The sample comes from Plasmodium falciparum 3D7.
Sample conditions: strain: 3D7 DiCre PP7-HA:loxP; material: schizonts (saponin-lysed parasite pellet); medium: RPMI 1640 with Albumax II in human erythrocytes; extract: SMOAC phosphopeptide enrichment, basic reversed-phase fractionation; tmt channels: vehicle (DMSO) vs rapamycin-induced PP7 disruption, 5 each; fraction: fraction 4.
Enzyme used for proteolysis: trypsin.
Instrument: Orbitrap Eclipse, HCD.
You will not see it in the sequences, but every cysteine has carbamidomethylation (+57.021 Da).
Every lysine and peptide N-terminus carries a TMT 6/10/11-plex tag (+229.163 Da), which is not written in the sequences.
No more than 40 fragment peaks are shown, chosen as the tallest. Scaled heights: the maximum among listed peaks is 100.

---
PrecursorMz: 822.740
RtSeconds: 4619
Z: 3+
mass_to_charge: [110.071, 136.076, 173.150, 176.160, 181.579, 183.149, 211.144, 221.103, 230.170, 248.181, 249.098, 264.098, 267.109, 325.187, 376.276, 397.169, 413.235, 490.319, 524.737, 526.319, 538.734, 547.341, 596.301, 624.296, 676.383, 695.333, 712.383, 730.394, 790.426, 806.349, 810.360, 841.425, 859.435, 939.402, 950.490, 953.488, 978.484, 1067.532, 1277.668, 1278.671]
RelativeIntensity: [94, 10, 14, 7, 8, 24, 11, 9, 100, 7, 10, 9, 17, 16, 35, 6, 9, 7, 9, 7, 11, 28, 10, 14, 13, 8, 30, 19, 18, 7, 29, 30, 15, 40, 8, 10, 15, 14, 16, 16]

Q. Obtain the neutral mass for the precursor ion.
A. With 1.00728 as the proton mass, (m/z − 1.00728) × 3 = 2465.198 Da.

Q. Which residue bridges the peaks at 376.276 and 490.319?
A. The spacing of 114.043 matches asparagine (N), whose residue mass is 114.043.

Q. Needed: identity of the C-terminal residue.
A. It is lysine (K).

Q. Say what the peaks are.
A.
m/z 376.276: y1 +K
m/z 490.319: y2 +N
m/z 547.341: y3 +G
m/z 676.383: y4 +E
m/z 790.426: y5 +N
m/z 953.488: y6 +Y
m/z 1067.532: y7 +N
m/z 1277.668: y9 +PI
m/z 397.169: b1 +S(ph)
m/z 624.296: b3 +NI
m/z 695.333: b4 +A
m/z 810.360: b5 +D
m/z 939.402: b6 +E
m/z 538.734: b7(2+) +H
m/z 413.235: b2-98
m/z 526.319: b3-98
m/z 712.383: b5-98
m/z 841.425: b6-98
m/z 978.484: b7-98
m/z 596.301: a3
m/z 183.149: internal IP-28
m/z 211.144: internal IP
m/z 249.098: internal EH-18
m/z 267.109: internal EH
m/z 325.187: internal PIN
m/z 110.071: imm(H)
m/z 136.076: imm(Y)
m/z 230.170: intact tag
m/z 1278.671: y9 M+1

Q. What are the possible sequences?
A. S(ph)NIADEHIPINYNEGNK (almost certain)

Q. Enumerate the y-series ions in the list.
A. y1, y2, y3, y4, y5, y6, y7 and y9.

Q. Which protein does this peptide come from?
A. rRNA (Adenosine-2'-O-)-methyltransferase, putative (PF3D7_1429400, Q8ILH0), residues 2557 to 2573.